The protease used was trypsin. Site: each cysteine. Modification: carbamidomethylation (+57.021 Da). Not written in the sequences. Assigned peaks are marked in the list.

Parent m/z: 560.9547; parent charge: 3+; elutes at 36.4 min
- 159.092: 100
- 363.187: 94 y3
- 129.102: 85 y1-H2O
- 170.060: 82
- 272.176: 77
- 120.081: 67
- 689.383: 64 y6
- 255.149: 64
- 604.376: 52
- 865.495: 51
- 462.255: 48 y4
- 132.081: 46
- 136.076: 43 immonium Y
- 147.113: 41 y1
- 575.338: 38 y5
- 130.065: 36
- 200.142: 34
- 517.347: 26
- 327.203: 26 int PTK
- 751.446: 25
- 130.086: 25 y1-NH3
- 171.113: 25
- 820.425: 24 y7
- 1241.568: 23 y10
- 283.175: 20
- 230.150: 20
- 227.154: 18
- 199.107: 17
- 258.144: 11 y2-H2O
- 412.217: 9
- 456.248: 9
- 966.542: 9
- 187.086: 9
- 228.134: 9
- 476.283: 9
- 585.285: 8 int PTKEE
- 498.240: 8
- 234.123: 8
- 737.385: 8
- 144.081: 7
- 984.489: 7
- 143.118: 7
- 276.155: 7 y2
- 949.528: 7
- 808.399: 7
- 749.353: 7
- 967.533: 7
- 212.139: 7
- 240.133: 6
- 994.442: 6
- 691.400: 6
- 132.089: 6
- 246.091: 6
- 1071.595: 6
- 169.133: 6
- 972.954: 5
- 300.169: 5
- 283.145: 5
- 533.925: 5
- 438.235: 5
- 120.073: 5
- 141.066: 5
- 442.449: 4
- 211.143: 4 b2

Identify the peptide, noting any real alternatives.
#1 IPTKEEYMNLVSEK (0.99)